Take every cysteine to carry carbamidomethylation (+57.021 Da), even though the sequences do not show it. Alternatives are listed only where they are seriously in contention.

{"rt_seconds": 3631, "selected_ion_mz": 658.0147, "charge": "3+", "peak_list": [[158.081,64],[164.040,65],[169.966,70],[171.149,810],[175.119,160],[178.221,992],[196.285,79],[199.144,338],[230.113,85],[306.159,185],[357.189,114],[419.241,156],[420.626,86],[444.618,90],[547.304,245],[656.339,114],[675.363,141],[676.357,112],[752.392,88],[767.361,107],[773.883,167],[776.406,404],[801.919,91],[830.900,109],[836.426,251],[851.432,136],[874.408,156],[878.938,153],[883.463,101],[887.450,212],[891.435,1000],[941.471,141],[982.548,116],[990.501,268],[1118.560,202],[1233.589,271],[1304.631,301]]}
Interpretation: VVLNK[GG]ADQVDTQQLMR
P(correct): 0.99
Lower-ranked matches: none close
PTMs: a diglycine remnant of ubiquitin on K5; Elemental formula: C82H142N26O28S; Calculated monoisotopic mass: 1971.0208 Da; Share of listed intensity explained: 67%; Cleavages seen: 14 of 15; Taxon: Homo sapiens; Neutral mass: 1971.022 Da
Fragment ions:
* 175.119 = y1
* 306.159 = y2
* 419.241 = y3
* 547.304 = y4
* 675.363 = y5
* 776.406 = y6
* 891.435 = y7
* 990.501 = y8
* 1118.560 = y9
* 1233.589 = y10
* 1304.631 = y11
* 773.883 = y12^2
* 830.900 = y13^2
* 887.450 = y14^2
* 199.144 = b2
* 874.408 = y7-17
* 878.938 = y14-17^2
* 171.149 = a2
* 230.113 = int. TQ
* 357.189 = int. NK[GG]

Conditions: Sample species: Homo sapiens. The sample: strain: HEK293T; material: cells; genotype: mysterin RING finger and ATPase mutant (H4014N/K2426A/K2775A) overexpression; extract: K-ε-GG ubiquitin remnant peptide enrichment. enzyme=trypsin. Acquisition details: instrument Orbitrap Fusion Lumos, fragmentation HCD.